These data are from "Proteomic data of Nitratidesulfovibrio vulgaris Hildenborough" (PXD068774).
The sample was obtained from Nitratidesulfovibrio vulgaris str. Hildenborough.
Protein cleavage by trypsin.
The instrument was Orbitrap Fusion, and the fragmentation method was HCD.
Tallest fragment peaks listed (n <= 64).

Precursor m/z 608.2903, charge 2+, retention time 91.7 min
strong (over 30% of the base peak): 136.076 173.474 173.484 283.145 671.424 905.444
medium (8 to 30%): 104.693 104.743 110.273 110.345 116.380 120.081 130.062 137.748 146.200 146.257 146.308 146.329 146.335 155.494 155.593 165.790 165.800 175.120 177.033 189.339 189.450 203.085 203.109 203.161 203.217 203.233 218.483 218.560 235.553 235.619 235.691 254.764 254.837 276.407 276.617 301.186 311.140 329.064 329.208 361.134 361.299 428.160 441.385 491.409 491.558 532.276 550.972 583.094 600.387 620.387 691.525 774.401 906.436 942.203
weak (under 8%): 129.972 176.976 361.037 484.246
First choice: YFMLEELDR (98%)
Mods: none
Molecular formula: C55H82N12O17S
Calculated mass: 1214.5642 Da
Precursor mass error: +1.6 ppm
Intensity explained: 22%
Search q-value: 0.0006
Residues the ladder does not order: Y1-F2, L4-E5, E6-D8
Annotation: 905.444 -> y7, 283.145 -> a2, 136.076 -> immonium Y, 120.081 -> immonium F, 774.401 -> y6, 532.276 -> y4, 311.140 -> b2, 175.120 -> y1